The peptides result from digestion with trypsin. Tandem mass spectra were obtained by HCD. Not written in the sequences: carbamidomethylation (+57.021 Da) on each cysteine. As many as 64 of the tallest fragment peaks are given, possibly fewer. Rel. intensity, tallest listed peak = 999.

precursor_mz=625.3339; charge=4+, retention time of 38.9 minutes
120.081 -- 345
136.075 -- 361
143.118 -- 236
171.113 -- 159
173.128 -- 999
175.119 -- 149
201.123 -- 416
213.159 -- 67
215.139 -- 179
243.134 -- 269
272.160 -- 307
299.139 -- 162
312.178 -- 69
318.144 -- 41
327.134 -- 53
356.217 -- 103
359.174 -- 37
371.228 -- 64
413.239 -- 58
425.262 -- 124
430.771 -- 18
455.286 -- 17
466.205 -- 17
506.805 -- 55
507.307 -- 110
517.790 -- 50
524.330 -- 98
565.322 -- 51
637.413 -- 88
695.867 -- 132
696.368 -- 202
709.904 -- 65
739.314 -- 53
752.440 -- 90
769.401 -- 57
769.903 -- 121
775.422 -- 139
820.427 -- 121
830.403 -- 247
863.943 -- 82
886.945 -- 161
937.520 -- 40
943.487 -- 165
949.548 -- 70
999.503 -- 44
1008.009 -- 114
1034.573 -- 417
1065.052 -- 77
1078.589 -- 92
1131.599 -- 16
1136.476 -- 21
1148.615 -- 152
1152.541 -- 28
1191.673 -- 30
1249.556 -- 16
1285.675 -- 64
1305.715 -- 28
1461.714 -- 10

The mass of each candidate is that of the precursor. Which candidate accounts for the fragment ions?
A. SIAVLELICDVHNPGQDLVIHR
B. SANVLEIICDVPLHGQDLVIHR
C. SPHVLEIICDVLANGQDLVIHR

Choice A (SIAVLELICDVHNPGQDLVIHR). Matches among the b and y ions: 18 for A, 8 for B and 8 for C.

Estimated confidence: 0.99
Annotated peaks: a2 (173.128); y9 (1034.573); b2 (201.123); b3 (272.160); internal-LE (243.134); y14++ (830.403); internal-AV-CO (143.118); internal-LE-CO (215.139); y16++ (943.487); y15++ (886.945); internal-AV (171.113); y10 (1148.615); y1 (175.119); y3 (425.262); y17++ (1008.009); y4-NH3 (507.307); internal-LEL (356.217); y4 (524.330); y6 (752.440); y5 (637.413); y2 (312.178); internal-VL (213.159); b4 (371.228); y11 (1285.675); internal-AVLE (413.239); y9++ (517.790); y17-NH3++ (999.503); y8 (937.520); internal-DVHN (466.205); internal-VLEL (455.286); y10-NH3 (1131.599)